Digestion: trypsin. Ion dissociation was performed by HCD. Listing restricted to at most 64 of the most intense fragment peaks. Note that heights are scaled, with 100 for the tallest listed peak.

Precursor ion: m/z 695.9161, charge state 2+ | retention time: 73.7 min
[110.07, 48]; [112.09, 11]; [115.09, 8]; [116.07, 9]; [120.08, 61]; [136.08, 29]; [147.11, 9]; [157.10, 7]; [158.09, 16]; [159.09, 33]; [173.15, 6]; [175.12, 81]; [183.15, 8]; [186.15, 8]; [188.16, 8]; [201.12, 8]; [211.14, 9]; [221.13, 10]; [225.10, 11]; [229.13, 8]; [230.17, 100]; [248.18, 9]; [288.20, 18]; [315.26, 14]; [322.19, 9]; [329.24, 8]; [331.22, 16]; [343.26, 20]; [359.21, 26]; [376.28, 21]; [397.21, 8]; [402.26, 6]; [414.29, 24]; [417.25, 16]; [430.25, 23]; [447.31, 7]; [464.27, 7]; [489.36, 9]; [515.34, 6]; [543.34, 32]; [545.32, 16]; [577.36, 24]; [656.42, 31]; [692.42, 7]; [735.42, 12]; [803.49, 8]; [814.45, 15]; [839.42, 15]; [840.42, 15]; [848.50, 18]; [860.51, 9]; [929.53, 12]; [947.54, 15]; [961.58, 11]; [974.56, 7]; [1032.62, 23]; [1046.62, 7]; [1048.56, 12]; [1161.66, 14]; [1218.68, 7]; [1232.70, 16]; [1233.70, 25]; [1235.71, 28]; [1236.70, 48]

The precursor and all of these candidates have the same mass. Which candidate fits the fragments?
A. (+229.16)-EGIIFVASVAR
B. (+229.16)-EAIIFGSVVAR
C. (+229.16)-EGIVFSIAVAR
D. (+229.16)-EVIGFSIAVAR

(+229.16)-EAIIFGSVVAR, choice B.

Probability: 99%
Peak labels: 112.09 (imm R-NH3) | 120.08 (imm F) | 158.09 (y1-NH3) | 175.12 (y1) | 229.13 (y2-NH3) | 230.17 (tag ion) | 331.22 (a1) | 359.21 (b1) | 402.26 (a2) | 430.25 (b2) | 515.34 (a3) | 543.34 (b3) | 656.42 (b4) | 735.42 (y7) | 803.49 (b5) | 848.50 (y8) | 860.51 (b6) | 929.53 (b7-H2O) | 947.54 (b7) | 961.58 (y9) | 1032.62 (y10) | 1046.62 (b8)